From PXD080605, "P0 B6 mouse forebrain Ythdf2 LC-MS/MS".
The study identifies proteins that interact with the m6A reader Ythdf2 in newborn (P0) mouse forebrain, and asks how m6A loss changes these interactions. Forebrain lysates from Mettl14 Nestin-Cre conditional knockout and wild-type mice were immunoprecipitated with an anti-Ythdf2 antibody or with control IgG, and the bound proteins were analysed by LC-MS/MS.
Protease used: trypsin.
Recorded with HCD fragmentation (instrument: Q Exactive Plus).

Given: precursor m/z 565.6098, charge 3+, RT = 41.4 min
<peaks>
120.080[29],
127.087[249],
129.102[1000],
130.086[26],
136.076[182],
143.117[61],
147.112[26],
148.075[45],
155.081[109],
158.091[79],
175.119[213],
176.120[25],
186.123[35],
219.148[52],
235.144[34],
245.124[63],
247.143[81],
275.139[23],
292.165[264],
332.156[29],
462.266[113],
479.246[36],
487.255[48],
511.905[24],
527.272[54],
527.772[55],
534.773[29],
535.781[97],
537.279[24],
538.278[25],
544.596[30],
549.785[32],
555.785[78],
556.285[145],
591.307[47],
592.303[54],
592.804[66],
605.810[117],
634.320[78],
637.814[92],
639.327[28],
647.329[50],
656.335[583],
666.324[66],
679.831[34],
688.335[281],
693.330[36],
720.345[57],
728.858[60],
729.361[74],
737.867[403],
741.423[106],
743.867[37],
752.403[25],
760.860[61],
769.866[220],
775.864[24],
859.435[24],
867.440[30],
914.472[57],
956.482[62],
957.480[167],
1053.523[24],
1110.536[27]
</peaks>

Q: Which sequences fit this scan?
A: (+57.02)-VYTM(+15.99)GPPREELSSR (fairly high, 90%)

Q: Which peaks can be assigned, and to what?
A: 127.087 -> internal GP-CO; 129.102 -> a_1; 136.076 -> immonium Y; 155.081 -> internal GP; 158.091 -> y_1-NH3; 175.119 -> y_1; 245.124 -> y_2-NH3; 292.165 -> a_2; 332.156 -> y_3-NH3; 462.266 -> y_4; 487.255 -> y_8++; 527.272 -> y_9-NH3++; 527.772 -> y_9-NH3++ iso1; 535.781 -> y_9++; 555.785 -> y_10-NH3++; 591.307 -> y_5; 605.810 -> y_11-CH4SO++; 637.814 -> y_11++; 656.335 -> y_12-CH4SO++; 688.335 -> y_12++; 720.345 -> y_6; 737.867 -> y_13-CH4SO++; 760.860 -> b_13++; 769.866 -> y_13++; 859.435 -> y_7-NH3; 956.482 -> y_8-NH3; 1053.523 -> y_9-NH3